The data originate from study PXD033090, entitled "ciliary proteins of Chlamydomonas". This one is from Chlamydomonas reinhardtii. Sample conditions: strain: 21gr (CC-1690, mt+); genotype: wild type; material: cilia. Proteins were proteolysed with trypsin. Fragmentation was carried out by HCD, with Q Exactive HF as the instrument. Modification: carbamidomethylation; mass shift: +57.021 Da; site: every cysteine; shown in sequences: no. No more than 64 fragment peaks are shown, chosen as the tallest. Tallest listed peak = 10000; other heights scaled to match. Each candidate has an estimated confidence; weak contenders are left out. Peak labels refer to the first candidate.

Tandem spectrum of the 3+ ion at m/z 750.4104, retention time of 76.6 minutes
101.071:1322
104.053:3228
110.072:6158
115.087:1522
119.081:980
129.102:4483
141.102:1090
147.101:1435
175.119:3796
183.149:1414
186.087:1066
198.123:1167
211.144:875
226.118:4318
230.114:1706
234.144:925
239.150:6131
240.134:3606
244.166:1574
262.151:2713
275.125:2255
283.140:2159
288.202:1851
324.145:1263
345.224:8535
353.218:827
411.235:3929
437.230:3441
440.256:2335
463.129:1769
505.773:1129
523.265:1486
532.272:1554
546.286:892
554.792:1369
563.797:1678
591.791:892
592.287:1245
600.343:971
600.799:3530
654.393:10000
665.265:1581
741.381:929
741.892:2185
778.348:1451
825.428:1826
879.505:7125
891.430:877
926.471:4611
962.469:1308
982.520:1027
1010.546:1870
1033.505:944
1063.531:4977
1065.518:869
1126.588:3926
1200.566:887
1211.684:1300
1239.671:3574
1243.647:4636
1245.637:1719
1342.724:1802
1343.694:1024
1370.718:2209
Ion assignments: 101.071 (imm(Q)), 104.053 (imm(M)), 129.102 (y1-H2O), 230.114 (b2), 244.166 (y2), 283.140 (internal QPG), 411.235 (internal PGQK), 440.256 (y8++), 505.773 (y9++), 554.792 (b11-H2O++), 563.797 (b11++), 600.343 (b5), 654.393 (y6), 879.505 (y8), 1010.546 (y9), 1126.588 (b11), 1239.671 (b12), 1342.724 (a13), 1370.718 (b13)
Likeliest peptide: TQTLRPLGDSGLMPQPGQKPK
Posterior probability: 0.90
Modifications: none
Chemical formula: C97H165N29O30S
Monoisotopic mass: 2248.1998 Da
Precursor mass error: +4.3 ppm
Explained intensity: 36%
Taxon: Chlamydomonas reinhardtii